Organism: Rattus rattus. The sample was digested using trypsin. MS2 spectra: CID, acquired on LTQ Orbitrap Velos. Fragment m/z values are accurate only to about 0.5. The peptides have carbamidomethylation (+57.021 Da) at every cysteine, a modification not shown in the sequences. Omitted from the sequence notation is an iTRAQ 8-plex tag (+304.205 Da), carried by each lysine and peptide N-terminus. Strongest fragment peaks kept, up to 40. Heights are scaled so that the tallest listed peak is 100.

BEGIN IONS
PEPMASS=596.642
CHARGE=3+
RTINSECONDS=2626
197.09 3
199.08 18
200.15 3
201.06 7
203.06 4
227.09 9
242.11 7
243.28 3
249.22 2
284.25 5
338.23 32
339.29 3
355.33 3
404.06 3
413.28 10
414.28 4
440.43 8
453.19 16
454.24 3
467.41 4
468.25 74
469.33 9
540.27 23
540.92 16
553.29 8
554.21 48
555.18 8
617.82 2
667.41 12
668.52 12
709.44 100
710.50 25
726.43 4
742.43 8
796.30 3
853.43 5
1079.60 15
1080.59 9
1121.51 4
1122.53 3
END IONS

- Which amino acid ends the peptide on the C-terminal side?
  R = arginine.

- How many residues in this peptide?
  The peptide has 12 residues.

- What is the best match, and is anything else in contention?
  - YIQPEGEITDYR: near certain, 99%

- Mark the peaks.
  b(3) (709.44), b(1) (468.25), y(4) (554.21), y(2) (338.23), b(3) M+1 (710.50), y(9)(2+) (540.27), y(3) (453.19), y(9) (1079.60), y(5) (667.41), b(1) M+1 (469.33), y(9) M+1 (1080.59), y(3)(2+) (227.09), y(4) M+1 (555.18), a(1) (440.43), a(2) (553.29), y(7) (853.43), b(7) (1121.51), b(7) M+1 (1122.53), y(3) M+1 (454.24), y(6) (796.30), b(8)(2+) (617.82)